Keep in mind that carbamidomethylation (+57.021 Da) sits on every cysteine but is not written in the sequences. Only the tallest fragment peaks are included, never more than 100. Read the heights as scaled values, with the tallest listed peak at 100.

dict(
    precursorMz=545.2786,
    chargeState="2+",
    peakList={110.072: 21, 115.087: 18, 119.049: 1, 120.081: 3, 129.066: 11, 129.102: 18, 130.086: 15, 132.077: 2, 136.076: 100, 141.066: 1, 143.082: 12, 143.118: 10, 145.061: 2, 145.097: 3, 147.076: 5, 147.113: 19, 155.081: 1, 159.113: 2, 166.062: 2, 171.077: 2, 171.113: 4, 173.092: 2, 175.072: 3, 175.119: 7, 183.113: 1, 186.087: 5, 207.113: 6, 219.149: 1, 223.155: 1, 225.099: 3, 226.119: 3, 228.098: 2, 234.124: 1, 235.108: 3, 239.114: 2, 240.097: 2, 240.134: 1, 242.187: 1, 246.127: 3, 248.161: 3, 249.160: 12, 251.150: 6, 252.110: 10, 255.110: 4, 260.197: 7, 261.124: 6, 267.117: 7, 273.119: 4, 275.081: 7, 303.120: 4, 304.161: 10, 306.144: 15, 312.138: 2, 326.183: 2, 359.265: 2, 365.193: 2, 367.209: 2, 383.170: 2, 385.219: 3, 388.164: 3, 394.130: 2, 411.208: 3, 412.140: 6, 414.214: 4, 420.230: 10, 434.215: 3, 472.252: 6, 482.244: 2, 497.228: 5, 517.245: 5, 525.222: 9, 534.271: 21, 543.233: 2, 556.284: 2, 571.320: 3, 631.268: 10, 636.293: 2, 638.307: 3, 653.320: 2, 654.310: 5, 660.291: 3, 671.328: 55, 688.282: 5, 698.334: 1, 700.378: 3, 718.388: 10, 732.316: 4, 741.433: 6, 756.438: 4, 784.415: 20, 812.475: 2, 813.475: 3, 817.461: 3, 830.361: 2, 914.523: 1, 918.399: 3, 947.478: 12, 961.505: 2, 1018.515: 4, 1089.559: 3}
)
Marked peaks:
147.113 → y1
260.197 → y2
420.230 → y3
534.271 → y4
671.328 → y5
784.415 → y6
947.478 → y7
1018.515 → y8
143.082 → b2
306.144 → b3
556.284 → b5
830.361 → b7
129.102 → y1-H2O
130.086 → y1-NH3
242.187 → y2-H2O
517.245 → y4-NH3
115.087 → a2
1089.559 → prec
207.113 → internal AY-CO
223.155 → internal IH-CO
235.108 → internal AY
251.150 → internal IH
252.110 → internal HN
275.081 → internal NC
365.193 → internal IHN
388.164 → internal NCL
412.140 → internal HNC
414.214 → internal YIH
525.222 → internal IHNC
110.072 → immonium H
136.076 → immonium Y
Sequence: AAYIHNCLK (firm)
PTMs: only the fixed ones | Monoisotopic mass: 1088.5437 Da | Precursor mass error: -1.0 ppm | Explained intensity: 63% | Bonds covered: 8 of 8 | Measured neutral mass: 1088.543 Da | Residues the ladder does not order: none

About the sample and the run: The study's record names Spodoptera frugiperda and Trichoplusia ni. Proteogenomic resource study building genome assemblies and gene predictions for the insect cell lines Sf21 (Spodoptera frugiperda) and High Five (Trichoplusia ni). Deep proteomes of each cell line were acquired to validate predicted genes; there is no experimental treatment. Sample conditions: strain: Sf21; material: cells; extract: tryptic peptides, high pH reversed-phase prefractionated; method: MaxQuant Andromeda peak list, HCD FTMS. The protease here was trypsin. The peak lists were processed by MaxQuant, which moves fragments of known charge to their 1+ m/z.